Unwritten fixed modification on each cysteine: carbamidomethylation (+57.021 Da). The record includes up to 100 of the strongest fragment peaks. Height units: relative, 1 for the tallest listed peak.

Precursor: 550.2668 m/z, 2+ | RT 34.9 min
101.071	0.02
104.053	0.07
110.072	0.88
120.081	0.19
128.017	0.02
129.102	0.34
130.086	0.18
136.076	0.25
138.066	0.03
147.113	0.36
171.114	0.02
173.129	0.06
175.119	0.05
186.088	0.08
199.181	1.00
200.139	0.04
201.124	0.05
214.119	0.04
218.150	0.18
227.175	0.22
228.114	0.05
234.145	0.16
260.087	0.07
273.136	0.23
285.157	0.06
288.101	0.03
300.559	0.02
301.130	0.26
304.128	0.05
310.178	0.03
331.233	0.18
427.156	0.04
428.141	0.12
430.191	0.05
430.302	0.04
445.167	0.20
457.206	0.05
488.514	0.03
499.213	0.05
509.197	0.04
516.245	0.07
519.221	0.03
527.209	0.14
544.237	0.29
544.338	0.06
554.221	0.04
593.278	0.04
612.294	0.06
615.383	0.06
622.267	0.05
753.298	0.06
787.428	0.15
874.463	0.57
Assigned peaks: {"y(1) +K": 147.113, "y(2) +S": 234.145, "b(2) +HY": 301.130, "b(5) +FSS": 622.267, "b(6) +M": 753.298, "y(1)-H2O": 129.102, "y(1)-NH3": 130.086, "b(3)-H2O": 430.191, "a(2)": 273.136, "immonium M": 104.053, "immonium H": 110.072, "immonium F": 120.081, "immonium Y": 136.076}
ID: HYFSSMISK
Probability: 98%
Next best: nothing close
Formula: C50H74N12O14S | Matched intensity: 41% | Measured neutral mass: 1098.519 Da | Order taken from the database: H1-Y2, F3-S5

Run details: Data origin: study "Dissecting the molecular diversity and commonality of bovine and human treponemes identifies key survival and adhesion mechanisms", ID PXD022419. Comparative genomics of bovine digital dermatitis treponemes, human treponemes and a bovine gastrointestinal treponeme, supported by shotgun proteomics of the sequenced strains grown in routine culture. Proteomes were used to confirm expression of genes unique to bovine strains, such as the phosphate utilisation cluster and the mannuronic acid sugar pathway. Sample details: organism: Treponema pedis; material: cell pellet. Protease used: trypsin. The mass spectrometer used for acquisition was Q Exactive.